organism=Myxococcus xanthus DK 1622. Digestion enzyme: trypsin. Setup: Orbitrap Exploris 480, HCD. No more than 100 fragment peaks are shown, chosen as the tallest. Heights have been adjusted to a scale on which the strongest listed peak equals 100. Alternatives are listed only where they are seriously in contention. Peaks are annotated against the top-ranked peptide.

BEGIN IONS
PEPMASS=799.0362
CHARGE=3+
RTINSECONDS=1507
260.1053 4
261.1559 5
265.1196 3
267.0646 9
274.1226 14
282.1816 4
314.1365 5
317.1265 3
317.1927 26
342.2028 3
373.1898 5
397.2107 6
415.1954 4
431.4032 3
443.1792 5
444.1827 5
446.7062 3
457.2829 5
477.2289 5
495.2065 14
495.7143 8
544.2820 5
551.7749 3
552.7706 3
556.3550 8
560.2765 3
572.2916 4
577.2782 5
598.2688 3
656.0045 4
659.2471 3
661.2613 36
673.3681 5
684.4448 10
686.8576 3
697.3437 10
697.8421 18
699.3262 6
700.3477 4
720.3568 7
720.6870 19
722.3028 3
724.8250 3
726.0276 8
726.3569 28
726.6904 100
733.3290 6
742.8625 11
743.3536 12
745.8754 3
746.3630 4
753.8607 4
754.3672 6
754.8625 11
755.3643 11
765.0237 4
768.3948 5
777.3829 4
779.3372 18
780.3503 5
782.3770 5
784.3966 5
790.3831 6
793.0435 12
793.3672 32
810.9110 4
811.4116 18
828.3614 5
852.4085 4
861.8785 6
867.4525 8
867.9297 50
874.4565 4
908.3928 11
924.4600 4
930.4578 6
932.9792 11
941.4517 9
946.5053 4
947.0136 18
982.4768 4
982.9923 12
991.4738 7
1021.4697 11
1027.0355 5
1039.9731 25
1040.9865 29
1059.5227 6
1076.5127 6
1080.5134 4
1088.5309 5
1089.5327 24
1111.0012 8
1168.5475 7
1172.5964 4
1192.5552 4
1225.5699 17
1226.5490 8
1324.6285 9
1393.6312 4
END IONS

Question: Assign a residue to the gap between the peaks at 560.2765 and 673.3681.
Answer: The match is leucine or isoleucine (L/I): gap 113.0916, residue mass 113.0841.

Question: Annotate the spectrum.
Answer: y3 +AAR = 317.19 | y5 +QD = 560.28 | y6 +L = 673.37 | y8 +QE = 930.46 | y9 +E = 1059.52 | y10 +L = 1172.60 | y15^2+ = 867.93 | b3 +REE = 415.20 | b5 +MD = 661.26 | b8^2+ +GRD = 495.21 | b12^2+ = 733.33 | b14^2+ +QE = 861.88 | b17^2+ +LQD = 1039.97 | b19^2+ +AA = 1111.00 | y7-H2O = 784.40 | b12-NH3^2+ = 724.83 | precursor-H2O^3+ = 793.04 | precursor-NH3^3+ = 793.37 | int DGRD = 444.18

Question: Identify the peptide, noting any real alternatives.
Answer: REEMDGRDFSLEQELQDAAR
ID confidence: near certain, 99%
Next best: -

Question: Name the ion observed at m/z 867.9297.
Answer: You are looking at y15^2+ at m/z 867.9297, which corresponds to the last 15 residues (GRDFSLEQELQDAAR), charge 2+.

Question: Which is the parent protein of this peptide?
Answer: Long-chain-fatty-acid CoA ligase (MXAN_1528, Q1DC43), residues 188 to 207.